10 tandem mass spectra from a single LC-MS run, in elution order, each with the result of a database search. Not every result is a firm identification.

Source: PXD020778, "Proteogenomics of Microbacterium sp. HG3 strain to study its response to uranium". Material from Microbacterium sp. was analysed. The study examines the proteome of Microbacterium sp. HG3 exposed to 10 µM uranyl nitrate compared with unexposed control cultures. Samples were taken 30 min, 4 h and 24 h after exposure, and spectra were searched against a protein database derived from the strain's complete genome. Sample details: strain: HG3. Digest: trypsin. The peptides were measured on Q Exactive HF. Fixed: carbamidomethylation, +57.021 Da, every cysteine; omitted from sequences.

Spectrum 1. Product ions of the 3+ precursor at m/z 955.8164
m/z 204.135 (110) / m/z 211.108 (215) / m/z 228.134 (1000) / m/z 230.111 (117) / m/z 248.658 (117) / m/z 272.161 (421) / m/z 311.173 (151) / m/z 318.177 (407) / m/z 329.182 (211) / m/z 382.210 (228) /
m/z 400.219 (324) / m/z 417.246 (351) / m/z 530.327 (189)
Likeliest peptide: VQTAVLSADGSSRSEM(ox)SESPVTVIVNGK isolated at M+1
Posterior probability: 90%
Runners-up: none close
Mods: oxidation on M16
Bonds covered: 7 of 27
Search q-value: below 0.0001
Neutral mass: 2864.427 Da (M+1 peak)
Explained peaks: 228.13 b2 | 272.16 int TAV | 318.18 y3 | 417.25 y4 | 400.22 b4 | 382.21 b4-18 | 211.11 b2-17 | 329.18 b3 | 530.33 y5 | 311.17 b3-18 | 230.11 int QT | 204.14 y2

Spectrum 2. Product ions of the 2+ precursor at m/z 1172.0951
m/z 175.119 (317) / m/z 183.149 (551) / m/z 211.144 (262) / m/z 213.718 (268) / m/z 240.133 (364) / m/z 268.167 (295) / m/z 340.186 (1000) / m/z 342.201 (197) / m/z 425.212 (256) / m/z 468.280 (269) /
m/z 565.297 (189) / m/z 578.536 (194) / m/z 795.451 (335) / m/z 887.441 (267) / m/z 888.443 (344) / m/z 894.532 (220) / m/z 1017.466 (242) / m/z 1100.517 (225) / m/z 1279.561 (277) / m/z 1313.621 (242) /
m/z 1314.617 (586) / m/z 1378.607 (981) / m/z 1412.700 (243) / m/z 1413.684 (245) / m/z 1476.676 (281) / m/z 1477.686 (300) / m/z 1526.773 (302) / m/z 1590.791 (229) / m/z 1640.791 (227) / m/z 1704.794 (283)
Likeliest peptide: GLPLEKDLVVDM(ox)EPFFASYR isolated at M+1
Posterior probability: 90%
Runners-up: none close
Mods: oxidation on M12
Bonds covered: 6 of 19
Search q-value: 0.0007
Neutral mass: 2342.176 Da (M+1 peak)
Explained peaks: 1314.62 y11-64 13C | 888.44 y7 13C | 175.12 y1 | 1477.69 y12 13C | 268.17 b3 | 1704.79 y14 | 1476.68 y12 | 887.44 y7 | 425.21 y3 | 1313.62 y11-64 | 1640.79 y14-64

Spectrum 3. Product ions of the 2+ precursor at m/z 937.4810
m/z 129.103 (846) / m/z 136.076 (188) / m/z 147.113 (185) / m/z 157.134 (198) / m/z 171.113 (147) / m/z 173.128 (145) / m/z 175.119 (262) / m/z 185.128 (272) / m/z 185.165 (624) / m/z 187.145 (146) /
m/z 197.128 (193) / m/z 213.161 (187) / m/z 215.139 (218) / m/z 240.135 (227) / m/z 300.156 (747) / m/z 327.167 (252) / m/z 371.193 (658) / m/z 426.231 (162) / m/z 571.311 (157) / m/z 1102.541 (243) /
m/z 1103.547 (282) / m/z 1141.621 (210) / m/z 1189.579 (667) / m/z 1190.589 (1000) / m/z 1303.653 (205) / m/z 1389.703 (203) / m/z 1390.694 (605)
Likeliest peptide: ALDALSLSGDEATGAN(deam)IVR
Posterior probability: 65%
Runners-up: none close
Neutral mass: 1872.947 Da
Explained peaks: 300.16 b3 | 371.19 b4 | 185.17 int IV-28 | 1390.69 y14 | 1103.55 y11 | 185.13 b2 | 175.12 y1 | 1303.65 y13 | 157.13 a2 | 213.16 int IV | 571.31 b6

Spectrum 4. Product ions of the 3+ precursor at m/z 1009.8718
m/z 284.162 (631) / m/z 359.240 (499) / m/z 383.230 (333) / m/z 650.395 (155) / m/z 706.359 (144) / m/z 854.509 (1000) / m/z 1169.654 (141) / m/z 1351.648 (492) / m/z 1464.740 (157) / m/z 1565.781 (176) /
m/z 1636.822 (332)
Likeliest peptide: RLGTYDAIIAAAADRSPDSIDPAVLDALR isolated at M+1
Posterior probability: 60%
Runners-up: none close
Neutral mass: 3026.594 Da (M+1 peak)
Explained peaks: 854.51 y8 | 359.24 y3 | 706.36 b6 | 1169.65 y11

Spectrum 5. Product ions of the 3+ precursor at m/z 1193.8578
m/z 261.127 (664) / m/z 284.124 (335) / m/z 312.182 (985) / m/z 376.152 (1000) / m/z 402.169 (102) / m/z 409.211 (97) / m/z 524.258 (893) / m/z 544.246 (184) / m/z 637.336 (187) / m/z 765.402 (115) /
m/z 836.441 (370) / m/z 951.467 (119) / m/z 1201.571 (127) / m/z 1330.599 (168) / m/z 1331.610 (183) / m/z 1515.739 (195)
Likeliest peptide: MIDPALADAGLGDAEDDDFDAIESYDSQLPDHR isolated at M+2
Posterior probability: 60%
Runners-up: none close
Neutral mass: 3578.552 Da (M+2 peak)
Explained peaks: 312.18 y2 | 524.26 y4 | 284.12 int DPA | 637.34 y5 | 765.40 y6

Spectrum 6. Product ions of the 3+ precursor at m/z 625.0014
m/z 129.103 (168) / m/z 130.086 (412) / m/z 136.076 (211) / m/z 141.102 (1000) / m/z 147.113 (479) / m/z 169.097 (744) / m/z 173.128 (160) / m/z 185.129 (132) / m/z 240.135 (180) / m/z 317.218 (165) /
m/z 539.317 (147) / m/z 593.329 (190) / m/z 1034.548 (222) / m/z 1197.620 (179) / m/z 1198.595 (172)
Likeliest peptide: PAASVLHYAQEIFEGIK
Posterior probability: 99%
Runners-up: none close
Mods: none
Bonds covered: 8 of 16
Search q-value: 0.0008
Neutral mass: 1871.982 Da
Explained peaks: 141.10 a2 | 169.10 b2 | 147.11 y1 | 130.09 y1-17 | 1034.55 y9 | 136.08 immonium Y | 593.33 y5 | 240.14 b3 | 1197.62 y10 | 129.10 y1-18 | 317.22 y3 | 539.32 b6

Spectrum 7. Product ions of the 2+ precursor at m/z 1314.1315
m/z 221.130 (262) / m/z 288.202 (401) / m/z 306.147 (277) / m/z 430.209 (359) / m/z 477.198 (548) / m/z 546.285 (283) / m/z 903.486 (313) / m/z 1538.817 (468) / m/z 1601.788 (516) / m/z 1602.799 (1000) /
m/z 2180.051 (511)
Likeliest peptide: TFGAAPTYDTPAM(ox)AELAAWVEEIR isolated at M+1
Posterior probability: 55%
Runners-up: none close
Neutral mass: 2626.248 Da (M+1 peak)
Explained peaks: 1602.80 y14 13C | 477.20 int PTYD | 1601.79 y14 | 288.20 y2 | 430.21 b5-18 | 546.29 y4 | 306.15 b3 | 221.13 a2

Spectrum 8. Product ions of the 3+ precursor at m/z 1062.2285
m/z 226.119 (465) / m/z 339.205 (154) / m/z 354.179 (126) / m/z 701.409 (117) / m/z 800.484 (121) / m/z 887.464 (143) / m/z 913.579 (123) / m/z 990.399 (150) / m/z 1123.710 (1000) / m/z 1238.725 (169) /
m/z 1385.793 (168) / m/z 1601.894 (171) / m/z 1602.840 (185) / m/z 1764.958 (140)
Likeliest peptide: LPQQGSYILAPNHYSEFDPLIVAVAVWR isolated at M+1
Posterior probability: 85%
Runners-up: none close
Mods: none
Bonds covered: 10 of 27
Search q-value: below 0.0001
Neutral mass: 3183.664 Da (M+1 peak)
Explained peaks: 1123.71 y10 | 226.12 int PQ | 1601.89 y14 | 1238.73 y11 | 1385.79 y12 | 339.21 b3 | 887.46 b8 | 1764.96 y15 | 354.18 int PQQ | 913.58 y8 | 800.48 y7 | 701.41 y6

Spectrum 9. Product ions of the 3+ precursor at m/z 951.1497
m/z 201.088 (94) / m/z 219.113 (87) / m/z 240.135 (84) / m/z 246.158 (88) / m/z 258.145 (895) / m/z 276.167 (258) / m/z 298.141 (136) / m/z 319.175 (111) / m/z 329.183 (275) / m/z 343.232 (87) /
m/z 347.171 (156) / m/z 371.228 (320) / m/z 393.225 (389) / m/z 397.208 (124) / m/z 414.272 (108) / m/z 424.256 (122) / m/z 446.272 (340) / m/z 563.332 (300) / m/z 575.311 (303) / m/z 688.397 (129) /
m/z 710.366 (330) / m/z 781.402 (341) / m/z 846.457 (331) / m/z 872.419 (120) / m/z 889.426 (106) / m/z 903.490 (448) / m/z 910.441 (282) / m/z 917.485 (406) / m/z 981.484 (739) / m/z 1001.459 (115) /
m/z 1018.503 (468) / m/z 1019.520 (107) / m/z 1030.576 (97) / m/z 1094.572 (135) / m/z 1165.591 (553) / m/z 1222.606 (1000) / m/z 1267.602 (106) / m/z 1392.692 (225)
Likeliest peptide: AAGFVTYGTGLENPSFAAIAEAM(ox)GIFAR isolated at M+3
Posterior probability: 85%
Runners-up: none close
Mods: oxidation on M23
Bonds covered: 10 of 27
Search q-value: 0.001
Neutral mass: 2850.427 Da (M+3 peak)
Explained peaks: 981.48 y9 | 1165.59 y11 | 917.49 y9-64 | 393.23 y3 | 781.40 y7 | 710.37 y6 | 563.33 y5 | 910.44 y8 | 329.18 int GTGL | 347.17 b4 | 1094.57 y10 | 319.18 a4 | 1030.58 y10-64 | 246.16 y2

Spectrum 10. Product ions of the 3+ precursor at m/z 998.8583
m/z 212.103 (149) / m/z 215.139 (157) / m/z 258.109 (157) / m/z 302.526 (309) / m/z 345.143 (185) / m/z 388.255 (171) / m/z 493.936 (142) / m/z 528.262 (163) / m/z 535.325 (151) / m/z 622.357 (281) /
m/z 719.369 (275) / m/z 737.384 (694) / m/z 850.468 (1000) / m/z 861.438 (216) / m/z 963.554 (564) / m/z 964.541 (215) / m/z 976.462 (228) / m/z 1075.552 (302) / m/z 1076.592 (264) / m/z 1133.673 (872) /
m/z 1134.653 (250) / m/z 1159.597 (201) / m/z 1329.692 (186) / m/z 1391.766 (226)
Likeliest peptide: KFSDQIAADVSQELAEQGLILDSFQIK isolated at M+1
Posterior probability: 90%
Runners-up: none close
Mods: none
Bonds covered: 11 of 26
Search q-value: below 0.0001
Neutral mass: 2993.553 Da (M+1 peak)
Explained peaks: 850.47 y7 | 1133.67 y10 | 737.38 y6 | 963.55 y8 | 1075.55 b10 | 622.36 y5 | 719.37 b6 | 976.46 b9 | 861.44 b8 | 345.14 int SQE | 388.26 y3 | 258.11 int QE | 535.33 y4